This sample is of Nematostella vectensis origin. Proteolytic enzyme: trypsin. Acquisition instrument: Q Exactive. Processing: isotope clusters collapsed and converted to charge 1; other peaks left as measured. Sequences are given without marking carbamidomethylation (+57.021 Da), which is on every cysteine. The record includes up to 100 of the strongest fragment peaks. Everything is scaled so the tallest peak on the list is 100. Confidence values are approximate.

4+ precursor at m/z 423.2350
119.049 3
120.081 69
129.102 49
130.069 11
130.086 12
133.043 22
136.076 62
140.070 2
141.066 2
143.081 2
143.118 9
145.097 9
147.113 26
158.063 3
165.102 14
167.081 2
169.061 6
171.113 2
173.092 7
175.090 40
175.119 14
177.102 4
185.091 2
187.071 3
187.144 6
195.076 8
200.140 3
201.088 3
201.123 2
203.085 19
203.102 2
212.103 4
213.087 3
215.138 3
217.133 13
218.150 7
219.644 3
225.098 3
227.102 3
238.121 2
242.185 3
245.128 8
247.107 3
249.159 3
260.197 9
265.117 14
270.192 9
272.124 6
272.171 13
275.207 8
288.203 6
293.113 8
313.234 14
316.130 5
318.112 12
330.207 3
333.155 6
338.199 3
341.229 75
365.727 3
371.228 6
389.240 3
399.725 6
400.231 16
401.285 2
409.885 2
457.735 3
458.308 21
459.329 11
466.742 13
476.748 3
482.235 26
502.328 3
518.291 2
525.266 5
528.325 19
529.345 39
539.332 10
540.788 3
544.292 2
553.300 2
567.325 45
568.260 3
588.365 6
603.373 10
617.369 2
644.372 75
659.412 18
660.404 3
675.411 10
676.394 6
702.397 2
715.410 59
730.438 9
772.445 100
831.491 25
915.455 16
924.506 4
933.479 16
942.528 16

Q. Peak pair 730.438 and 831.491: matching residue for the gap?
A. The observed gap, 101.053, agrees with the residue mass of threonine (T), 101.048.

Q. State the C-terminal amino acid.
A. Lysine (K).

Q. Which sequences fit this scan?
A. RLAPEYETAAEALKK (99%)

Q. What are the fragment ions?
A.
147.113 → y1+ +K
275.207 → y2+ +K
459.329 → y4+ +AL
588.365 → y5+ +E
659.412 → y6+ +A
330.207 → y6++
730.438 → y7+ +A
365.727 → y7++
831.491 → y8+ +T
270.192 → b2+ +RL
341.229 → b3+ +A
219.644 → b4++ +P
567.325 → b5+ +E
129.102 → y1-H2O+
130.086 → y1-NH3+
942.528 → y9-H2O+
553.300 → y10-H2O++
313.234 → a3+
539.332 → a5+
272.124 → internal AAE
136.076 → imm Y

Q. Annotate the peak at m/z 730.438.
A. That's y7+ at m/z 730.438, in other words the last 7 residues (AAEALKK), charge 1+.

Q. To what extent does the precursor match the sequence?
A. Error +0.7 ppm vs. calculated m/z 423.2347.

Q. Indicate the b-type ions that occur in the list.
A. b2, b3, b4 and b5.